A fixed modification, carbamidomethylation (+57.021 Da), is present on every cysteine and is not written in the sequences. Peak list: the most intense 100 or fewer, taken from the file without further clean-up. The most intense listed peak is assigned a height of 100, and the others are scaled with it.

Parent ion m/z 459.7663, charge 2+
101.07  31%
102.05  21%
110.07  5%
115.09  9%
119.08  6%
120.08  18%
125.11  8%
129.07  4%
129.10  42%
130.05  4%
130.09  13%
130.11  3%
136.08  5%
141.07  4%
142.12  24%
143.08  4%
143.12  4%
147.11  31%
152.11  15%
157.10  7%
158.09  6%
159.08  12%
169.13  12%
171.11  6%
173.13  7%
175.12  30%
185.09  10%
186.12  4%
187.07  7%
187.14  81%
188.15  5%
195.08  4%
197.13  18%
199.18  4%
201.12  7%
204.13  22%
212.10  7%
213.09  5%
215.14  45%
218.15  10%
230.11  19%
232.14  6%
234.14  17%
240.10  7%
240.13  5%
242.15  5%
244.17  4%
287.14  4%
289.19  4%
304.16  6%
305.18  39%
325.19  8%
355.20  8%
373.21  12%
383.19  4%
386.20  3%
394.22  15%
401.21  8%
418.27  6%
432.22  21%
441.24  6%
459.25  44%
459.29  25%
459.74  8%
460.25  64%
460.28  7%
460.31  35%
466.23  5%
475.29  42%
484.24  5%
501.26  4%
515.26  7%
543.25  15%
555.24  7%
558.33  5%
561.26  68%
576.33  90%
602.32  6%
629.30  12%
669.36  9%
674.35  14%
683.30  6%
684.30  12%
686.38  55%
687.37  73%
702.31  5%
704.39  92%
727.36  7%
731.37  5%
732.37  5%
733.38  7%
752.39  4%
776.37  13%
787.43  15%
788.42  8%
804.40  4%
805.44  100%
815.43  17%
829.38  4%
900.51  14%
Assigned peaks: 147.11 = y1 +K, 204.13 = y2 +G, 305.18 = y3 +T, 418.27 = y4 +L, 475.29 = y5 +G, 576.33 = y6 +T, 704.39 = y7 +Q, 805.44 = y8 +T, 215.14 = b2 +LT, 501.26 = b5 +QTG, 129.10 = y1-H2O, 130.09 = y1-NH3, 186.12 = y2-H2O, 201.12 = y4-NH3(2+), 558.33 = y6-H2O, 686.38 = y7-H2O, 687.37 = y7-NH3, 787.43 = y8-H2O, 788.42 = y8-NH3, 394.22 = y8-H2O(2+), 197.13 = b2-H2O, 325.19 = b3-H2O, 484.24 = b5-NH3, 187.14 = a2, 141.07 = TG-H2O internal, 143.12 = GL-CO internal, 159.08 = TG internal, 171.11 = GL internal, 212.10 = TQ-H2O internal, 230.11 = TQ internal, 287.14 = QTG internal, 373.21 = TGLT internal, 101.07 = imm Q, 130.11 = y1-H2O isotope, 188.15 = a2 isotope
Candidates, best first:
1) LTQTGLTGK: secure, 99%
PTMs: none | Theoretical neutral mass: 917.5182 Da | Intensity explained: 55% | Bonds covered: 8 of 8 | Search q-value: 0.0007

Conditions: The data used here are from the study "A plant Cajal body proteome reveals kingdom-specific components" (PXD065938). The specimen is from Nicotiana benthamiana. Experimental condition: material: leaf nuclear fractions and isolated Cajal bodies; extract: fluorescence-activated sorted nuclei and particles, crosslink reversed; method: label-free, Orbitrap Exploris 480, top20 HCD; pooled peak list. Digestion was done with trypsin. Note that fragments of known charge are reported as if singly charged.